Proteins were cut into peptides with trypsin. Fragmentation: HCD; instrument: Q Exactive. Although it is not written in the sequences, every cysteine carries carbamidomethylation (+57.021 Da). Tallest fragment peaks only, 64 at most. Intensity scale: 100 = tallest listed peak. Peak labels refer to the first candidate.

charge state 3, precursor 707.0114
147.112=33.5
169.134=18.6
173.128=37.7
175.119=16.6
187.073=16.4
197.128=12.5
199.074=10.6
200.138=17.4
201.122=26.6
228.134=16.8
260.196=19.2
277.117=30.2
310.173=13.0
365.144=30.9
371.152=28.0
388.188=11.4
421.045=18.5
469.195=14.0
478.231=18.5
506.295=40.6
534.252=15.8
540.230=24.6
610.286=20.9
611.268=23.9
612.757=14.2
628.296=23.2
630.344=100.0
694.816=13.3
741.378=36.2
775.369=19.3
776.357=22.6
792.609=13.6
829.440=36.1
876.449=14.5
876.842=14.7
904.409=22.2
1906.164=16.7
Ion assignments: y1 (147.11), y2 (260.20), y6 (630.34), y8 (829.44), b6 (628.30), b7 (775.37), b8 (904.41), y7-NH3 (741.38), b4-NH3 (469.20), b5-NH3 (540.23), b6-H2O (610.29), b6-NH3 (611.27), internal DA (187.07), internal FE (277.12)
Possible identities: {"QLEDAAFEASDLAQPASDLK": "90%"}
Matched intensity: 49%
Observed mass: 2118.012 Da